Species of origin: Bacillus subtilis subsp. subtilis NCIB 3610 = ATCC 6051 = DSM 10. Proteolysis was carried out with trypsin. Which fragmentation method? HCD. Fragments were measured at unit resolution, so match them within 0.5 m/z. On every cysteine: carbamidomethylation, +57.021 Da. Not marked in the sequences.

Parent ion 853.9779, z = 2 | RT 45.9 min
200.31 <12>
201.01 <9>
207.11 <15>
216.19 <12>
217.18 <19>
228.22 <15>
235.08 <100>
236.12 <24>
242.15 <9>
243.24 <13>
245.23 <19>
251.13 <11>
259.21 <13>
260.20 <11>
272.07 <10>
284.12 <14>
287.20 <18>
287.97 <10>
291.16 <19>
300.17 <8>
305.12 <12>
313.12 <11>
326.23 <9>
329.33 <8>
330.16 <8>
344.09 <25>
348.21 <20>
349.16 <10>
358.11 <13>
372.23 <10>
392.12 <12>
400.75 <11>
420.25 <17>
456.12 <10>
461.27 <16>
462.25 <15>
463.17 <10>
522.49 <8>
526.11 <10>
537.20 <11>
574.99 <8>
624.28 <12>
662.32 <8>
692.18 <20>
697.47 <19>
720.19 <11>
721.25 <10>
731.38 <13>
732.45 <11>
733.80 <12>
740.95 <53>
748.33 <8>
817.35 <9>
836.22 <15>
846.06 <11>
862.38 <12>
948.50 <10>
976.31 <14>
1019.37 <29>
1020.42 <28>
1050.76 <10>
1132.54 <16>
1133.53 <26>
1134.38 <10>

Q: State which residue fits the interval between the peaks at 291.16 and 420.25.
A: Peak-to-peak difference 129.09; matches glutamate (E), residue mass 129.04.

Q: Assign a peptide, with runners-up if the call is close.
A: NIPHLLGTITNIEGSK
How sure: almost certain, 99%

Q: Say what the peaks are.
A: y10 (1019.37); y13^2 (692.18); y3 (291.16); y4 (420.25); y11 (1132.54); b2 (228.22); y7-NH3 or y14-H2O^2 (731.38); y7 (748.33)

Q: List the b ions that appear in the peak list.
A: b2.

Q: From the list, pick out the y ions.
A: y3, y4, y7, y10, y11 and y13.

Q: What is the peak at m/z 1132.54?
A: m/z 1132.54 is identified as y11, representing the last 11 residues (LGTITNIEGSK), charge 1+.

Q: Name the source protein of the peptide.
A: ESX secretion system protein YukB (yukB, C0SPA7), residues 726 to 741.